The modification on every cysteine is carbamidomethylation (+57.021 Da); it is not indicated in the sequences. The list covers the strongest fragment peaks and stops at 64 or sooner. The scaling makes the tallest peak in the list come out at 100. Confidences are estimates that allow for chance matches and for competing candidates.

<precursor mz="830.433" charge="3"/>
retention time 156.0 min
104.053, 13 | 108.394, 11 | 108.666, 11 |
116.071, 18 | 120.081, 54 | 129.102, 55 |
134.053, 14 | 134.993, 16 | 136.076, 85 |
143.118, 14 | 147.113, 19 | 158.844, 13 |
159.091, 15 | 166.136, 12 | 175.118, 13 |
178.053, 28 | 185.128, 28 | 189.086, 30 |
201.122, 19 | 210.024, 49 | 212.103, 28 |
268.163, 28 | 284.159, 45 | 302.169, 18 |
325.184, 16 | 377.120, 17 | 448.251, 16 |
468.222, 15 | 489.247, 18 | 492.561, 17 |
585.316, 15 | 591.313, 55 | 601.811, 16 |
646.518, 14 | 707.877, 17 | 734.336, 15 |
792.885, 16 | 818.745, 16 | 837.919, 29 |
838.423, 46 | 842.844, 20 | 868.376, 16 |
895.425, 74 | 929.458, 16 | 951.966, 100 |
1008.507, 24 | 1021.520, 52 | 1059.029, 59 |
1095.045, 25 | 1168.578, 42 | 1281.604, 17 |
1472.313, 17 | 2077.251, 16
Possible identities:
#1 TSLATILDGGEENLEKNLPEFAK (90%)
Modified residues: none; Elemental formula: C109H177N27O39; Intensity explained: 44%; From protein: Negative elongation factor C/D (NELFCD, Q8IXH7); Position in protein: 207-229; Protein's organism: Homo sapiens; Order taken from the database: T1-S2, G9-L18, P19-A22
Peak identities:
immonium F 120.081
y1-H2O 129.102
y1 147.113
b2 189.086
y2-NH3 201.122
b3-H2O 284.159
b3 302.169
internal NLP 325.184
y5 591.313
y15^2 837.919
y15^2 13C 838.423
y16^2 895.425
y17^2 951.966
y18^2 1008.507
y19^2 1059.029

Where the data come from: The specimen is from Homo sapiens. Peptides were generated by digestion with trypsin. MS2 fragmentation method: HCD.